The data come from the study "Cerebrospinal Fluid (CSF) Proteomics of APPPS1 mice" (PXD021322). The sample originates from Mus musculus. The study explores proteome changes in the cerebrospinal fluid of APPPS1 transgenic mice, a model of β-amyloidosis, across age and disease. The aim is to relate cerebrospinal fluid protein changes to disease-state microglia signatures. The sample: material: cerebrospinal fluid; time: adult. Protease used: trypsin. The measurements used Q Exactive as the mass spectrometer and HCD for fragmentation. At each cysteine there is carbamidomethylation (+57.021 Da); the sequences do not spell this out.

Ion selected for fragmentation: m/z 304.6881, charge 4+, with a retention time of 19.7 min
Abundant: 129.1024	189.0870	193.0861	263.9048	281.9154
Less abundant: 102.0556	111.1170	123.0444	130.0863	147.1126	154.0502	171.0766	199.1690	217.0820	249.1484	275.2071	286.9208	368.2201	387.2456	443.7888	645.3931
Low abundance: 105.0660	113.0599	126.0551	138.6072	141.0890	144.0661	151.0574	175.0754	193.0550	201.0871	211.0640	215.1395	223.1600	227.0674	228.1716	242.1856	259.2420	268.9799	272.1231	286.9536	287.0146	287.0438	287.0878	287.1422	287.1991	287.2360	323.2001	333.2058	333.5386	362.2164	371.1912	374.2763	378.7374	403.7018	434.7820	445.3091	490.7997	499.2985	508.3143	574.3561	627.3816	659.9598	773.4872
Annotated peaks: E immonium 102.0556; y1-H2O 129.1024; y1-NH3 130.0863; y1 147.1126; y4^2 223.1600; int AEA 272.1231; y2 275.2071; y6^2 323.2001; y10^3 368.2201; int AEAV 371.1912; y3 374.2763; y7-NH3^2 378.7374; y7^2 387.2456; y8-H2O^2 434.7820; y8^2 443.7888; y4 445.3091; y9^2 508.3143; y5 574.3561; y6-H2O 627.3816; y6 645.3931; y7 773.4872
Peptide candidates:
1. ISELKAEAVKK 99%
Elemental formula: C54H98N14O17 | Intensity explained: 37% | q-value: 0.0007 | Residues the ladder does not order: none